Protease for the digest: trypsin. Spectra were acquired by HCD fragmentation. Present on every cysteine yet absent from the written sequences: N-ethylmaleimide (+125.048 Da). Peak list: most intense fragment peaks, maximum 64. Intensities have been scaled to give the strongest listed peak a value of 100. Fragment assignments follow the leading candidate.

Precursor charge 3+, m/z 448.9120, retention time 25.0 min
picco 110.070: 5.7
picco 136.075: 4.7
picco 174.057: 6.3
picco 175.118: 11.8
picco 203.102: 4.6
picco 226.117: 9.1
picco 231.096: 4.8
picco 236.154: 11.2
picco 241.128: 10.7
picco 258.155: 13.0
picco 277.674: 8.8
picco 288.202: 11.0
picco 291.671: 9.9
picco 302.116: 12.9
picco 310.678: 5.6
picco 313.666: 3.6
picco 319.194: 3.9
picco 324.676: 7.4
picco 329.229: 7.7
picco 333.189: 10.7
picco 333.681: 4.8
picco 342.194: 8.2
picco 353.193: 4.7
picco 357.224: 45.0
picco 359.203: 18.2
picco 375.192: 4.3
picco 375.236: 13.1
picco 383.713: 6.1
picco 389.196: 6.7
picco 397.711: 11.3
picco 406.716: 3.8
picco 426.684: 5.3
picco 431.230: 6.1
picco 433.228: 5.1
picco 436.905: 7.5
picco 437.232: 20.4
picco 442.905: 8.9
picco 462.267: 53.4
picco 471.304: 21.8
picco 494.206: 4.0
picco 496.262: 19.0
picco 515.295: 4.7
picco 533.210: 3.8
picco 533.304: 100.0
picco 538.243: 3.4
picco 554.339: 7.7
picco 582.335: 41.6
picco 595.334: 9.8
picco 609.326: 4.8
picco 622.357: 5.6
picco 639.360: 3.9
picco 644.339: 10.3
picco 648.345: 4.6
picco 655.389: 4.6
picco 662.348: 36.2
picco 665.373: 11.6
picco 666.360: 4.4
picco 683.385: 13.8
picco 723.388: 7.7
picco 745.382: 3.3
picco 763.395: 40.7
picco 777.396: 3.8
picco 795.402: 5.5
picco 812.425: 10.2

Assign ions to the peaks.
175.12 is y1+; 203.10 is int(TE-CO); 226.12 is int(PQ); 231.10 is int(TE); 241.13 is b2-NH3+; 258.16 is b2+; 288.20 is y2+; 291.67 is b5++; 329.23 is a3+; 333.19 is b6-H2O++; 333.68 is b6-NH3++; 342.19 is b6++; 357.22 is b3+; 375.24 is y3+; 397.71 is b7-H2O++; 406.72 is b7++; 433.23 is b8-H2O++; 442.91 is precursor-H2O+++; 462.27 is y4+; 515.30 is y5-H2O+; 533.30 is y5+; 554.34 is a5+; 582.34 is b5+; 644.34 is y6-H2O+; 655.39 is a6+; 662.35 is y6+; 665.37 is b6-H2O+; 666.36 is b6-NH3+; 683.39 is b6+; 745.38 is y7-H2O+; 763.40 is y7+; 795.40 is b7-NH3+; 812.43 is b7+

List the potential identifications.
TRVPQTEASSLR
Match confidence: 99%
Close rivals: none found

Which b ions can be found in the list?
b2, b3, b5, b6 and b7.

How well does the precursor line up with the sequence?
Theoretical m/z = 448.9125, thus error = -1.2 ppm.